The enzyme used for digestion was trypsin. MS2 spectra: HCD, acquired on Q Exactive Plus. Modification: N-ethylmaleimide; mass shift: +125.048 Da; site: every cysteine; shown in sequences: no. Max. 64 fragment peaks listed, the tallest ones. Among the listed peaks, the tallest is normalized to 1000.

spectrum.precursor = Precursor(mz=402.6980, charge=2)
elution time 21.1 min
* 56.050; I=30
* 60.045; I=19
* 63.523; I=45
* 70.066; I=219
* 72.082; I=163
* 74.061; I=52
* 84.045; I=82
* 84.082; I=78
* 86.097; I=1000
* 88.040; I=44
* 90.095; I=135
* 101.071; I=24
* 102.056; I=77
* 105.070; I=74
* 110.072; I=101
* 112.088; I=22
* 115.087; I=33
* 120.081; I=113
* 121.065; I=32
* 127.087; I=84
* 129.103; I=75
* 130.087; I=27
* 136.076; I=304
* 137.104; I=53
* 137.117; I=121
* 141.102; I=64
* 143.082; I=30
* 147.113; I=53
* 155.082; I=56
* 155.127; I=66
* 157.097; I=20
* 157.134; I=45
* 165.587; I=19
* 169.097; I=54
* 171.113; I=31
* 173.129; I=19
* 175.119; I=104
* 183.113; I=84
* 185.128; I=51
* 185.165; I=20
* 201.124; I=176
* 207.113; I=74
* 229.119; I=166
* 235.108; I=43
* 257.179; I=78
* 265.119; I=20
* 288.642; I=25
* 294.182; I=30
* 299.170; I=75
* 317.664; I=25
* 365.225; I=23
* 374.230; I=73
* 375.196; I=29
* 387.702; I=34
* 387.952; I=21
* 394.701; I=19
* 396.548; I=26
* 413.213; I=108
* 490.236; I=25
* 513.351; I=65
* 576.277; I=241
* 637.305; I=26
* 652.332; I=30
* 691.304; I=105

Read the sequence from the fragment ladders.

In neutral form, the 2+ precursor at m/z 402.6980 has a mass of 803.381 Da.

y ions: C-terminus first, starting mass water plus a proton (19.018):
y1 185.128: +166.110 = R(+10.01)
y? 299.170: +114.042 = a gap consistent with N, or G + G
y? 413.213: +114.043 = N
y? 576.277: +163.064 = Y
y? 691.304: +115.027 = D
MH+ minus the last y ion: 113.08 = L/I

Combined: LDYN[114.042]R[+10.0083]. These steps give only the mass of each gap. Any L could be I.

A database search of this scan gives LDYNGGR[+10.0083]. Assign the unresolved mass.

114.042: GG, 114.043 by calculation
Total: 803.380 Da calculated, 803.381 Da from the precursor.

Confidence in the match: confident, 98%
Assignments:
86.097 imm L/I
88.040 imm D
136.076 imm Y
185.128 y1+
201.124 a2+
207.113 y4++
229.119 b2+
288.642 y5++
299.170 y3+
413.213 y4+
576.277 y5+
691.304 y6+